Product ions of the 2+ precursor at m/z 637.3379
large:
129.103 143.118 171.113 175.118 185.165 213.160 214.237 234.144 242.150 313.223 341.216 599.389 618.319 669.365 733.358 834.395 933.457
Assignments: 175.118 [y1+], 618.319 [y6+], 834.395 [y8+], 933.457 [y9+], 171.113 [b2+], 242.150 [b3+], 341.216 [b4+], 143.118 [a2+], 313.223 [a4+]
Top hit: AVAVVTDTAAAER
ID confidence: 0.90
Modifications: none
Elemental formula: C53H92N16O20
Precursor mass error: -4.8 ppm
Residues whose order the peaks leave open: A1-V2, T6-D7, T8-E12

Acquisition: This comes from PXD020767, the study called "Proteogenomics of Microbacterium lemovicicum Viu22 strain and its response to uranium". Organism of origin: Microbacterium sp. LEw-1055. Recorded for this sample: strain: Viu22. Digestion of the proteins employed trypsin. Instrument used: Q Exactive HF.